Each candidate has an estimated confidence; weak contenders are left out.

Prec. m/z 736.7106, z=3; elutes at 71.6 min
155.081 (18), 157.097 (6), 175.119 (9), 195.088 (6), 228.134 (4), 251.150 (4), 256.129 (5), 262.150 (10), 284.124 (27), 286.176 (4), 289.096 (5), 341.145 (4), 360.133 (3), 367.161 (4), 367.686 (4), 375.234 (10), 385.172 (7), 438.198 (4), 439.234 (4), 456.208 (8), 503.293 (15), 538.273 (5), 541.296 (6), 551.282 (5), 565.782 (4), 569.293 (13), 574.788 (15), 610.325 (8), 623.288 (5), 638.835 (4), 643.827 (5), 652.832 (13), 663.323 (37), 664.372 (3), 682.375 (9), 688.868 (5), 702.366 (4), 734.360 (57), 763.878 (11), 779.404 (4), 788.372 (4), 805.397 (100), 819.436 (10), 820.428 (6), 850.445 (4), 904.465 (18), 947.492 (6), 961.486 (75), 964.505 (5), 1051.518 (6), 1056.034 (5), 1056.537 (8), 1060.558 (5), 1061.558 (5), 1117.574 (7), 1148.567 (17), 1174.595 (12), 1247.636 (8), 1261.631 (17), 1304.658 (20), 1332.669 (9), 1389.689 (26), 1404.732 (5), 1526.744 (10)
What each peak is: 175.119 (y1 +R) | 262.150 (y2 +S) | 375.234 (y3 +L) | 503.293 (y4 +Q) | 663.323 (y5 +C(cam)) | 734.360 (y6 +A) | 367.686 (y6^2) | 805.397 (y7 +A) | 904.465 (y8 +V) | 961.486 (y9 +G) | 1060.558 (y10 +V) | 1117.574 (y11 +G) | 1174.595 (y12 +G) | 1261.631 (y13 +S) | 1332.669 (y14 +A) | 1389.689 (y15 +G) | 1526.744 (y16 +H) | 763.878 (y16^2) | 1056.034 (y22^2) | 155.081 (b2 +PG) | 284.124 (b3 +E) | 385.172 (b4 +T) | 456.208 (b5 +A) | 569.293 (b6 +L) | 682.375 (b7 +I) | 819.436 (b8 +H) | 947.492 (b10 +GA) | 1148.567 (b13 +SGG) | 574.788 (b13^2) | 1247.636 (b14 +V) | 1304.658 (b15 +G) | 652.832 (b15^2) | 702.366 (b16^2 +V) | 788.372 (y7-NH3) | 367.161 (b4-H2O) | 438.198 (b5-H2O) | 551.282 (b6-H2O) | 664.372 (b7-H2O) | 565.782 (b13-H2O^2) | 643.827 (b15-H2O^2) | 256.129 (a3) | 541.296 (a6) | 157.097 (GV internal) | 195.088 (HG internal) | 228.134 (GVA internal) | 251.150 (IH internal) | 286.176 (TAL internal) | 289.096 (C(cam)Q internal) | 360.133 (AC(cam)Q internal) | 1056.537 (y22^2 13C) | 1061.558 (y10 13C)
Putative IDs:
* PGETALIHGASGGVGVAAC(cam)QLSR (confidence 99%)
Mods: carbamidomethylation on C19
Calculated monoisotopic mass: 2207.1117 Da
Error: -0.8 ppm
Intensity explained: 92%
Cleavages seen: 22 of 22
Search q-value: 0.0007
Order taken from the database: none

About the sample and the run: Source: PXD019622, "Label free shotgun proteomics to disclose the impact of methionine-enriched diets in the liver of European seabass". Taxonomy: Dicentrarchus labrax. Protein digestion was performed with trypsin. Acquired on Q Exactive.